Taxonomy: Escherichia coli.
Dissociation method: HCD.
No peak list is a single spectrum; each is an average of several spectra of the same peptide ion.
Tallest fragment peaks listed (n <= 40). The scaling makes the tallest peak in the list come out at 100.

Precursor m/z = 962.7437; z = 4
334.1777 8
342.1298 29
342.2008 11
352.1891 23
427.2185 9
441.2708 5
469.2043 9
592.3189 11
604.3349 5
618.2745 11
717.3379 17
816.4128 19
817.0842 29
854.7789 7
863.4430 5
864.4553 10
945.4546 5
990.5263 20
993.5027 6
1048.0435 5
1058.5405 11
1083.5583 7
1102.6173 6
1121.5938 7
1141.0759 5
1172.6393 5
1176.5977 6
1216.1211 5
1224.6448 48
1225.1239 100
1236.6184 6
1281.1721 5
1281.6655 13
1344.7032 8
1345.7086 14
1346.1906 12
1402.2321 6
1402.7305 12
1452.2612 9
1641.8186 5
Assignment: DLPEDIYVVIEIPAN(deam)ADPIKYEIDKESGALFVDR
Estimated probability: 90%
Mods: deamidation on N15 | Chemical formula: C175H271N39O58 | Bond coverage: 15 of 33 | Protein: Inorganic pyrophosphatase (ppa, P0A7A9)
Peak annotations:
y22++ 1225.12
PED internal 342.13
y22+++ 817.08
y6-NH3++ 352.19
y17++ 990.53
PEDIYV internal 717.34
y23++ 1281.67
y25++ 1402.73
y24++ 1346.19
PEDIY internal 618.27
VIE internal 342.20
y8 864.46
y26++ 1452.26
y23+++ 854.78
y19++ 1083.56
y10 1121.59
y11 1236.62
y9 993.50
y21++ 1176.60
y22-H2O++ 1216.12
y20++ 1141.08
b8 945.45
VVIE internal 441.27
y14 1641.82
y18++ 1048.04